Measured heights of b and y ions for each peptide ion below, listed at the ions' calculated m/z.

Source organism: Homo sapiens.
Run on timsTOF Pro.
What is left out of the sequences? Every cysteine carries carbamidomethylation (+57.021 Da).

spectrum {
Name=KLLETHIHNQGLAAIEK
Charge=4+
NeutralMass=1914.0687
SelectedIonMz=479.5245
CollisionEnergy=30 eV
Peak m/z | rel. int. | label
276.1554 | 464 | y2
355.2704 | 483 | b3
389.2395 | 725 | y3
460.2766 | 457 | y4
472.2640 | 418 | y9²⁺
531.3137 | 999 | y5
540.7935 | 424 | y10²⁺
543.8063 | 516 | b9²⁺
585.3607 | 516 | b5
607.8356 | 588 | b10²⁺
636.3464 | 424 | b11²⁺
644.3978 | 444 | y6
692.8884 | 725 | b12²⁺
701.4192 | 346 | y7
722.4196 | 320 | b6
728.4070 | 431 | b13²⁺
835.5036 | 144 | b7
1086.6055 | 137 | b9
}

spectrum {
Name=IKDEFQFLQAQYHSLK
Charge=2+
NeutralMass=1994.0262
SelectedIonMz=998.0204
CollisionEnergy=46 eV
Peak m/z | rel. int. | label
347.2289 | 624 | y3
357.2133 | 999 | b3
484.2878 | 597 | y4
633.3243 | 222 | b5
647.3511 | 833 | y5
761.3828 | 166 | b6
775.4097 | 749 | y6
846.4468 | 694 | y7
974.5054 | 333 | y8
1087.5895 | 139 | y9
1220.6310 | 389 | b10
1234.6578 | 319 | y10
1362.7164 | 153 | y11
1509.7849 | 541 | y12
1648.8118 | 375 | b13
}

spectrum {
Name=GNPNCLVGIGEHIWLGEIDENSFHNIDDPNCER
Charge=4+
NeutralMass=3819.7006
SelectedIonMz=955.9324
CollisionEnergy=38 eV
Peak m/z | rel. int. | label
172.0717 | 130 | b2
383.1674 | 311 | b4
464.1922 | 753 | y3
543.1980 | 675 | b5
635.2675 | 999 | y10²⁺
656.2820 | 156 | b6
675.2879 | 558 | y5
752.3177 | 791 | y12²⁺
790.3148 | 337 | y6
873.8605 | 272 | y14²⁺
905.3418 | 376 | y7
925.4560 | 298 | b9
1080.9480 | 895 | y18²⁺
1137.4900 | 649 | y19²⁺
1230.5297 | 454 | y20²⁺
1276.5974 | 753 | b23²⁺
1287.0717 | 558 | y21²⁺
}